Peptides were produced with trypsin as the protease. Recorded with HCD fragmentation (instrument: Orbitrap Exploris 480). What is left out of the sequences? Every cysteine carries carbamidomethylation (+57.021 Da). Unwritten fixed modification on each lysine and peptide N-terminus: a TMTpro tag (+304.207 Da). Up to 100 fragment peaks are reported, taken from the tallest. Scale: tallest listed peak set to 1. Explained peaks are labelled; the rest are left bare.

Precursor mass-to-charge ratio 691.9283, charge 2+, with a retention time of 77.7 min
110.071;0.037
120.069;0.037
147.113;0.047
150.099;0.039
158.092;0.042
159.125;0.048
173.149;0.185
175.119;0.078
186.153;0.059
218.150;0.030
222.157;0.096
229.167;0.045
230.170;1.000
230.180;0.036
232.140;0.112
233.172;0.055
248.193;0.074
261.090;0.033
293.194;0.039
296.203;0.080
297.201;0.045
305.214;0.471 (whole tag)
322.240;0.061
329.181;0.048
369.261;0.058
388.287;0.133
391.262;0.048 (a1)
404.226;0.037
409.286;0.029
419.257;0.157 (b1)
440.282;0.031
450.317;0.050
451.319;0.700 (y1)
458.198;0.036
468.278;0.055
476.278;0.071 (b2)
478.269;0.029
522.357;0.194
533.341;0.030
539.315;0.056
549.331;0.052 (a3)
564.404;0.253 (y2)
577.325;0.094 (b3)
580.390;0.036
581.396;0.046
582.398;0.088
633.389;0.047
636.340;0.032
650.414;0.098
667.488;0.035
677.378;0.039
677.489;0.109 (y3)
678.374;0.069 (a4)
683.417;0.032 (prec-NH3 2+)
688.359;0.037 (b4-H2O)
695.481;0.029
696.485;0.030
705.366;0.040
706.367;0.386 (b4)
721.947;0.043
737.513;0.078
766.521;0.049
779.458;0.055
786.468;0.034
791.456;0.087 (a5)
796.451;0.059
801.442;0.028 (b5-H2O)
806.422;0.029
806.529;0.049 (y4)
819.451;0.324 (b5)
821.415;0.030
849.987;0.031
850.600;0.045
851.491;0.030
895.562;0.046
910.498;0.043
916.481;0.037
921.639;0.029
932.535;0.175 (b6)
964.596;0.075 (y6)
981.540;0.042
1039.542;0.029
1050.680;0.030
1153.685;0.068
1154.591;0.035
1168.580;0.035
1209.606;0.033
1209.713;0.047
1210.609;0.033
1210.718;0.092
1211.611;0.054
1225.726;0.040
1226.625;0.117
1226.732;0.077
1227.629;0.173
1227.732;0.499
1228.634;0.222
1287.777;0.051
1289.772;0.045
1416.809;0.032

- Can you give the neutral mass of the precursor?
  Neutral mass = 2 × (m/z − 1.00728) = 1381.842 Da.

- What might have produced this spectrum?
  1) NGTEILK [99%]

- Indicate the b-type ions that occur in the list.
  b1, b2, b3, b4, b5 and b6.

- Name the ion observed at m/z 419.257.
  What appears at m/z 419.257 is b1, namely the first residue (N), charge 1+.